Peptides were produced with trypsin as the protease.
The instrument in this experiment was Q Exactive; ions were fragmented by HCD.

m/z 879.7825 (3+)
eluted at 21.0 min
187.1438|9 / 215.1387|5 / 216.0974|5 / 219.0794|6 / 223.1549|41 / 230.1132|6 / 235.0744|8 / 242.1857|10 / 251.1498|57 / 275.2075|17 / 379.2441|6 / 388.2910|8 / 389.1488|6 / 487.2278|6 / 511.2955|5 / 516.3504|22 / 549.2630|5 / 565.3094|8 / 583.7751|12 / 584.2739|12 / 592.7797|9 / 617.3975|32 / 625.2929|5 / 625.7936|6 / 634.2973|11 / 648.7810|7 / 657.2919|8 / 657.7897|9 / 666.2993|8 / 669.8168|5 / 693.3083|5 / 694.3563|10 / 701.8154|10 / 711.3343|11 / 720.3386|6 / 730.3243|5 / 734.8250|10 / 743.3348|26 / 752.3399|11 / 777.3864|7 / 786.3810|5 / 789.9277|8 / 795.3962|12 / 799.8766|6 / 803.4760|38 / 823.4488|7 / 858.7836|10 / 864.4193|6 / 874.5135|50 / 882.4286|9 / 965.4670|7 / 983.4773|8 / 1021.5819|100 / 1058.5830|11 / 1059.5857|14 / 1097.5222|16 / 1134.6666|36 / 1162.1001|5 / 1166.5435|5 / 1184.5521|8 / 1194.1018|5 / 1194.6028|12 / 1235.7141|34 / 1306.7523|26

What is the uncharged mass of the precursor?
Applying (m/z − 1.00728) × 3 yields 2636.326 Da.

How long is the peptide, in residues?
24 residues.

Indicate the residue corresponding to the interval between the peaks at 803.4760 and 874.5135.
Observed 71.0375, residue mass 71.0371, matched to alanine (A).

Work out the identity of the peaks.
275.2075 [y2], 388.2910 [y3], 516.3504 [y5], 617.3975 [y6], 803.4760 [y7], 874.5135 [y8], 1021.5819 [y9], 511.2955 [y9++], 1134.6666 [y10], 1235.7141 [y11], 1306.7523 [y12], 1194.1018 [y22++], 251.1498 [b2], 379.2441 [b3], 565.3094 [b5], 694.3563 [b6], 795.3962 [b7], 882.4286 [b8], 983.4773 [b9], 1097.5222 [b10], 549.2630 [b10++], 1184.5521 [b11], 592.7797 [b11++], 666.2993 [b12++], 701.8154 [b13++], 752.3399 [b14++], 1162.1001 [y22-CH4SO++], 777.3864 [b7-H2O], 864.4193 [b8-H2O], 965.4670 [b9-H2O], 1166.5435 [b11-H2O], 583.7751 [b11-H2O++], 657.2919 [b12-H2O++], 657.7897 [b12-NH3++], 693.3083 [b13-NH3++], 743.3348 [b14-H2O++], 799.8766 [b15-H2O++], 223.1549 [a2], 187.1438 [int. TI-CO], 215.1387 [int. TI], 216.0974 [int. TN], 219.0794 [int. M[Oxidation]A], 230.1132 [int. TGA], 235.0744 [int. SM[Oxidation]], 242.1857 [int. LK], 584.2739 [b11-H2O++ isotope], 1194.6028 [y22++ isotope]

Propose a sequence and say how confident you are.
HLKGEETSTNSM[Oxidation]ATIFAWTGALKK [0.99]

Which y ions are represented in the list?
y2, y3, y5, y6, y7, y8, y9, y10, y11, y12 and y22.

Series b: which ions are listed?
b2, b3, b5, b6, b7, b8, b9, b10, b11, b12, b13 and b14.

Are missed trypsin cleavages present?
The peptide has 2, after K3 and K23.

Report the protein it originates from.
Isocitrate dehydrogenase [NADP] (Cthe_0285, A3DC45, Acetivibrio thermocellus), residues 316 to 339.